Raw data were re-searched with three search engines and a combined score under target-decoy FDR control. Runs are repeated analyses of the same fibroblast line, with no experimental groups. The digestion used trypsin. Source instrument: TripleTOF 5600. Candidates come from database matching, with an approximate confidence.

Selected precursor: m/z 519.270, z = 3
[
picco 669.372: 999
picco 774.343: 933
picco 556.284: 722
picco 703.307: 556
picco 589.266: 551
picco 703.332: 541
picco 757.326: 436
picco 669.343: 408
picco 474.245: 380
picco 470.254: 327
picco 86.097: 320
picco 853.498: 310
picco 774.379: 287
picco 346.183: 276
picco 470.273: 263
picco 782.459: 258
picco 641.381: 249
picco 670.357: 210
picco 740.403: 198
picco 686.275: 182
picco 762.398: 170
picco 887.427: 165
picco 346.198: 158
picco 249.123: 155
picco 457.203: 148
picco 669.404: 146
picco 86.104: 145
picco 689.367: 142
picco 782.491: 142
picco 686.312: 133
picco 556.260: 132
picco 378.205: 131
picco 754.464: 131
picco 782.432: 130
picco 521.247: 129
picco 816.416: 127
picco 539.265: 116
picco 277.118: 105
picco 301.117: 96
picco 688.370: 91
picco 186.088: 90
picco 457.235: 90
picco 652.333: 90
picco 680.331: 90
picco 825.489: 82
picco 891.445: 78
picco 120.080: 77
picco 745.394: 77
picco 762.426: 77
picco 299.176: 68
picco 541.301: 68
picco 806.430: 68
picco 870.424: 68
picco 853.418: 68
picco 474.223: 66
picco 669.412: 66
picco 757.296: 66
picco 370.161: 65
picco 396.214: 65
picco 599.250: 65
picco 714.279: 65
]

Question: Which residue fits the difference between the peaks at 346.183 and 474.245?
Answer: A difference of 128.062 is observed; it matches glutamine (Q), residue mass 128.059.

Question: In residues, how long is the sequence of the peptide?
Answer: It has 14 residues.

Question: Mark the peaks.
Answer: 669.372 -> b6; 774.343 -> y7; 556.284 -> b5; 703.307 -> y6; 589.266 -> y5; 757.326 -> y7-NH3; 474.245 -> y4; 86.097 -> Imm-L/I; 853.498 -> b8; 346.183 -> y3; 782.459 -> b7; 686.275 -> y6-NH3; 887.427 -> y8; 539.265 -> b5-NH3; 301.117 -> int(AND); 186.088 -> int(AN); 652.333 -> b6-NH3; 825.489 -> a8

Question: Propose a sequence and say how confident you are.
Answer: NGRVEIIANDQGNR (confidence 0.99)

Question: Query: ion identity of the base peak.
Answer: The signal at m/z 669.372 is annotated b6: the first 6 residues (NGRVEI), charge 1+.

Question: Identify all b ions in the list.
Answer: b5, b6, b7 and b8.

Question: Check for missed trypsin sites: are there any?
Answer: 1 missed: after R3.